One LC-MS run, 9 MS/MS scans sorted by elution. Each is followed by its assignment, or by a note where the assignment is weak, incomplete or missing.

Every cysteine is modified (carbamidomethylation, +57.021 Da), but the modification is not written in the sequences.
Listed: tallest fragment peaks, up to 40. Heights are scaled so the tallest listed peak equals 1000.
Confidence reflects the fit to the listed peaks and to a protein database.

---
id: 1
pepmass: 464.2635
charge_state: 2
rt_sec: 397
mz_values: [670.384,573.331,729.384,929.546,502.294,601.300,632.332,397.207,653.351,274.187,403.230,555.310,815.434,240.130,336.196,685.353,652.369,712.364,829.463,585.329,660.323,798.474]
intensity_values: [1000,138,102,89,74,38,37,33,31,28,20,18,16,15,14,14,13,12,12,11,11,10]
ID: EKPAVEVR (0.99)
Molecular formula: C40H70N12O13; Cleavages seen: 6 of 7
Fragment annotation: 240.130 [b(2)-H2O+]; 274.187 [y(2)+]; 397.207 [internal PAVE]; 403.230 [y(3)+]; 502.294 [y(4)+]; 555.310 [y(5)-H2O+]; 573.331 [y(5)+]; 652.369 [y(6)-H2O+]; 653.351 [y(6)-NH3+]; 670.384 [y(6)+]; 798.474 [y(7)+]

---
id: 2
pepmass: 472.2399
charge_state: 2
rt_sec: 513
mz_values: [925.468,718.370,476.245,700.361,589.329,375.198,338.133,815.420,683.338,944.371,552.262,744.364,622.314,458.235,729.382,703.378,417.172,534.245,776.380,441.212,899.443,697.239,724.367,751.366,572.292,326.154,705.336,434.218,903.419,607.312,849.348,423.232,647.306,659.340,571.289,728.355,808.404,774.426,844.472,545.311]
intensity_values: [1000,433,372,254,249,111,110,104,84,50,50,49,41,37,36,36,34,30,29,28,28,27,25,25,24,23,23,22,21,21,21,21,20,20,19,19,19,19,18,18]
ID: QPELTAER (0.90)
Molecular formula: C39H66N12O15; Cleavages seen: 5 of 7
Fragment annotation: 338.133 [b(3)-NH3+]; 375.198 [y(3)+]; 458.235 [y(4)-H2O+]; 476.245 [y(4)+]; 552.262 [b(5)-NH3+]; 589.329 [y(5)+]; 622.314 [b(6)-H2O+]; 700.361 [y(6)-H2O+]; 718.370 [y(6)+]; 751.366 [b(7)-H2O+]; 815.420 [y(7)+]

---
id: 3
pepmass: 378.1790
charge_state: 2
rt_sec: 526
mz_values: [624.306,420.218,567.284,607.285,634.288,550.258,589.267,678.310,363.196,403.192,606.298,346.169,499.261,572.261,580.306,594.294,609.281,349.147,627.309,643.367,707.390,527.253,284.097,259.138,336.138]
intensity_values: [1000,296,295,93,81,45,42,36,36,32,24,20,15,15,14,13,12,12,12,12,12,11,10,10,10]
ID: MGFGSTR (0.99)
Molecular formula: C31H50N10O10S; Cleavages seen: 4 of 6
Fragment annotation: 259.138 [y(2)-NH3+]; 336.138 [b(3)+]; 346.169 [y(3)-NH3+]; 349.147 [internal GFGS]; 363.196 [y(3)+]; 403.192 [y(4)-NH3+]; 420.218 [y(4)+]; 550.258 [y(5)-NH3+]; 567.284 [y(5)+]; 606.298 [y(6)-H2O+]; 607.285 [y(6)-NH3+]; 624.306 [y(6)+]

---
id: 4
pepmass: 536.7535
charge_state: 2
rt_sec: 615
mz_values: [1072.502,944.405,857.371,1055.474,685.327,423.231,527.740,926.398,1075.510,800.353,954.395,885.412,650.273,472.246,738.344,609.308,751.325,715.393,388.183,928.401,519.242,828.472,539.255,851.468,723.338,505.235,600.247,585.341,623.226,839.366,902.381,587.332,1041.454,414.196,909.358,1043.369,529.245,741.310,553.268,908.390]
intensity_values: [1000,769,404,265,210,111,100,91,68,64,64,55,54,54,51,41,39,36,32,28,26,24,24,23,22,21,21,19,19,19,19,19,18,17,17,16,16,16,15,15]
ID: KSGDFDTFR (0.99)
Molecular formula: C47H69N13O16; Cleavages seen: 6 of 8
Fragment annotation: 388.183 [b(4)+]; 423.231 [y(3)+]; 527.740 [precursor-H2O++]; 650.273 [b(6)+]; 685.327 [y(5)+]; 751.325 [b(7)+]; 800.353 [y(6)+]; 839.366 [y(7)-H2O+]; 857.371 [y(7)+]; 926.398 [y(8)-H2O+]; 944.405 [y(8)+]; 1072.502 [precursor+]

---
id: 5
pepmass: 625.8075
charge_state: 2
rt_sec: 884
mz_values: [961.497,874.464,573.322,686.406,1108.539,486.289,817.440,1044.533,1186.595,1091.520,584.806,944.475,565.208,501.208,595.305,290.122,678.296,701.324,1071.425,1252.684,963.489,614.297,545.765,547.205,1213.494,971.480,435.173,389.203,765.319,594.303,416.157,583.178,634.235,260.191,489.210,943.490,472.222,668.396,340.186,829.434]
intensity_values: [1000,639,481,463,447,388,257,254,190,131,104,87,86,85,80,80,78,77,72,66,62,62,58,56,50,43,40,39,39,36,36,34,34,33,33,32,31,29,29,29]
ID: AAM(ox)SGMLSPELK (0.99)
Molecular formula: C52H91N13O18S2; Cleavages seen: 8 of 11
Fragment annotation: 260.191 [y(2)+]; 340.186 [internal PEL]; 416.157 [b(5)-H2O+]; 486.289 [y(4)+]; 501.208 [b(6)-CH4SO+]; 545.765 [y(10)-H2O++]; 547.205 [b(6)-H2O+]; 565.208 [b(6)+]; 573.322 [y(5)+]; 614.297 [b(7)-CH4SO+]; 668.396 [y(6)-H2O+]; 678.296 [b(7)+]; 686.406 [y(6)+]; 701.324 [b(8)-CH4SO+]; 765.319 [b(8)+]; 817.440 [y(7)+]; 874.464 [y(8)+]; 943.490 [y(9)-H2O+]; 944.475 [y(9)-NH3+]; 961.497 [y(9)+]; 1044.533 [y(10)-CH4SO+]; 1091.520 [y(10)-NH3+]; 1108.539 [y(10)+]

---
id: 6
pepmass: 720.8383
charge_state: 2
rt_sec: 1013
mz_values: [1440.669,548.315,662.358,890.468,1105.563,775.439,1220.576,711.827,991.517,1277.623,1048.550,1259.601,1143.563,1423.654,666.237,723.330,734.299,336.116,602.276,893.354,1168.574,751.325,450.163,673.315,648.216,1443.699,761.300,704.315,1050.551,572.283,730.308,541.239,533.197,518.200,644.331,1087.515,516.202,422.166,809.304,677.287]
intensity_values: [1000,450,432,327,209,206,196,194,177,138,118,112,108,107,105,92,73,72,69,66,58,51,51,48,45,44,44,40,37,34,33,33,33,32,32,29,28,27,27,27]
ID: YGDGGTDINPLYR (0.99)
Molecular formula: C63H93N17O22; Cleavages seen: 9 of 12
Fragment annotation: 336.116 [b(3)+]; 422.166 [a(5)+]; 450.163 [b(5)+]; 533.197 [b(6)-H2O+]; 548.315 [y(4)+]; 602.276 [y(11)-NH3++]; 648.216 [b(7)-H2O+]; 662.358 [y(5)+]; 666.237 [b(7)+]; 711.827 [precursor-H2O++]; 761.300 [b(8)-H2O+]; 775.439 [y(6)+]; 890.468 [y(7)+]; 893.354 [b(9)+]; 991.517 [y(8)+]; 1048.550 [y(9)+]; 1105.563 [y(10)+]; 1220.576 [y(11)+]; 1259.601 [y(12)-H2O+]; 1277.623 [y(12)+]; 1440.669 [precursor+]

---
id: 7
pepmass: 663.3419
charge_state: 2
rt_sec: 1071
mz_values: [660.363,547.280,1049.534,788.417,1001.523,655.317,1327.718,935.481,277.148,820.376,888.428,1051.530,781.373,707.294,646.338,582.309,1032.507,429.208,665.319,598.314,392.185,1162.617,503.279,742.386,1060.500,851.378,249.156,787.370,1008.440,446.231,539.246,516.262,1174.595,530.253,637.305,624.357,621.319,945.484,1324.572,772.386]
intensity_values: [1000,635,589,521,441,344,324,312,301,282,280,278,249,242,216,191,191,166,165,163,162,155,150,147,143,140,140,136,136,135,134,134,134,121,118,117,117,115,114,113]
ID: YLNFQLTQNGK (0.99)
Molecular formula: C60H92N16O18; Cleavages seen: 7 of 10
Fragment annotation: 249.156 [a(2)+]; 277.148 [b(2)+]; 429.208 [y(4)-NH3+]; 446.231 [y(4)+]; 516.262 [y(9)-H2O++]; 530.253 [y(5)-NH3+]; 547.280 [y(5)+]; 660.363 [y(6)+]; 788.417 [y(7)+]; 935.481 [y(8)+]; 1032.507 [y(9)-NH3+]; 1049.534 [y(9)+]; 1162.617 [y(10)+]

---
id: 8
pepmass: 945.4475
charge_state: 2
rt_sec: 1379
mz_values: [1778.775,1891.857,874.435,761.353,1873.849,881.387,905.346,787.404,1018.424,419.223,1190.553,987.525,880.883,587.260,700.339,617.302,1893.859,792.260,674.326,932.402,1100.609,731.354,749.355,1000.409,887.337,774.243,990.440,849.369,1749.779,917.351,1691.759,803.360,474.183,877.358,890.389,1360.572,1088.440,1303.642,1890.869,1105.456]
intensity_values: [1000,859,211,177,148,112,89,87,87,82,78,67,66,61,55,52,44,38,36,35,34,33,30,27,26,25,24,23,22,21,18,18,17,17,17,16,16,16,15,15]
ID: SEQELIPIMPTEEMSR (0.45); or SEQEIIPLMPTEEMSR (0.45)
Leucine and isoleucine cannot be told apart here.
Fragment annotation for the leading candidate: 474.183 [b(4)+]; 587.260 [b(5)+]; 700.339 [b(6)+]; 849.369 [y(7)+]; 1190.553 [y(10)+]; 1303.642 [y(11)+]

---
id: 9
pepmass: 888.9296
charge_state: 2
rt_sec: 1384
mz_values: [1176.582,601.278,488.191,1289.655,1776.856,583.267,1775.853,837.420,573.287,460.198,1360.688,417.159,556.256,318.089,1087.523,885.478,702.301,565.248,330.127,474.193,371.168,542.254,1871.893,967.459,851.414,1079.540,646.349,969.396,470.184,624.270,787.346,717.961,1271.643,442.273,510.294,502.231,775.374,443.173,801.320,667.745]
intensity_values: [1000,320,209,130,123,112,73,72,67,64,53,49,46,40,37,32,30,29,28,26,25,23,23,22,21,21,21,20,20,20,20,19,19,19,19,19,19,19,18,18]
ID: SDDVALPLEFTDAAANK (0.90)
Molecular formula: C77H121N19O29; Cleavages seen: 7 of 16
Fragment annotation: 318.089 [b(3)+]; 330.127 [internal DDV]; 417.159 [b(4)+]; 460.198 [a(5)+]; 470.184 [b(5)-H2O+]; 488.191 [b(5)+]; 573.287 [a(6)+]; 583.267 [b(6)-H2O+]; 601.278 [b(6)+]; 837.420 [y(8)+]; 1079.540 [y(10)+]; 1087.523 [b(10)+]; 1176.582 [y(11)+]; 1271.643 [y(12)-H2O+]; 1289.655 [y(12)+]; 1360.688 [y(13)+]; 1776.856 [precursor+]

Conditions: The proteins were cleaved with trypsin. MS instrument: timsTOF Pro.